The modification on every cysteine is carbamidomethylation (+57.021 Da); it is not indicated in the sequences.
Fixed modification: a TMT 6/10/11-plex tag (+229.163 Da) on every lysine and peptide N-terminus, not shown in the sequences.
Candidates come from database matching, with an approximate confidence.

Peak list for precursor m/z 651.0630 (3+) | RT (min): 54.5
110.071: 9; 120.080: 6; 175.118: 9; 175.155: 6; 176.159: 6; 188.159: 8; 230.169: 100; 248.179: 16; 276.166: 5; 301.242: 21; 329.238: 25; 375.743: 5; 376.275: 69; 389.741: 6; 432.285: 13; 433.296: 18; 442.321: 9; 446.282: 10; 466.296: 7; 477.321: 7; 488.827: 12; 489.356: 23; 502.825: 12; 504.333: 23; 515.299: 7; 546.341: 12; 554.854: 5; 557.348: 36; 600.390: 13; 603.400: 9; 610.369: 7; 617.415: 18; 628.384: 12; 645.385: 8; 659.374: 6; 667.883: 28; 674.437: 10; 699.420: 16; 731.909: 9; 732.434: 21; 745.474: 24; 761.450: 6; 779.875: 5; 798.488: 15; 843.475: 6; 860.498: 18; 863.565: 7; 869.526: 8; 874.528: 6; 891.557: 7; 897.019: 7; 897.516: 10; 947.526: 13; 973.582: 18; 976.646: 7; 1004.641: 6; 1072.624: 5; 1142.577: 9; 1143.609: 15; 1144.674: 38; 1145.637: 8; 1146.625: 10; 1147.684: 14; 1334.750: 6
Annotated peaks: 376.275 y1 +K | 489.356 y2 +I | 617.415 y3 +Q | 860.498 y5 +QD | 947.526 y6 +S | 389.741 b5^2 | 891.557 b6 +L | 446.282 b6^2 | 1004.641 b7 +L | 502.825 b7^2 | 546.341 b8^2 +S | 610.369 b9^2 +Q | 1334.750 b10 +D | 667.883 b10^2 | 731.909 b11^2 +Q | 600.390 y3-NH3 | 843.475 y5-NH3 | 466.296 b2-NH3 | 761.450 b5-NH3 | 874.528 b6-NH3 | 659.374 b10-NH3^2 | 863.565 a6 | 976.646 a7 | 645.385 p-NH3^3 | 230.169 cleaved tag
Proposed sequence: PRPPTLLSQDQIK (near certain)
Monoisotopic mass: 1950.1668 Da | Bond coverage: 8 of 12 | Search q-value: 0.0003 | Source protein: Eukaryotic translation initiation factor 3 subunit B (Eif3b, Q8JZQ9) | Measured neutral mass: 1950.167 Da

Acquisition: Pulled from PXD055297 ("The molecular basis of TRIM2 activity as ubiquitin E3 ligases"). Species in the dataset: Homo sapiens and Mus musculus. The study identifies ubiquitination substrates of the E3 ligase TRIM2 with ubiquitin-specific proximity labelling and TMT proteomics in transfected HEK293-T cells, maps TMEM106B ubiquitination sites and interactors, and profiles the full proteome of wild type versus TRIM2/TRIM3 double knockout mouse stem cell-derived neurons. Experimental condition: method: TMT isobaric labelling, high pH reversed-phase fractionation, nanoLC-MS/MS DDA; fraction: fraction 3. The proteins had been digested by trypsin. Peptide fragmentation: HCD.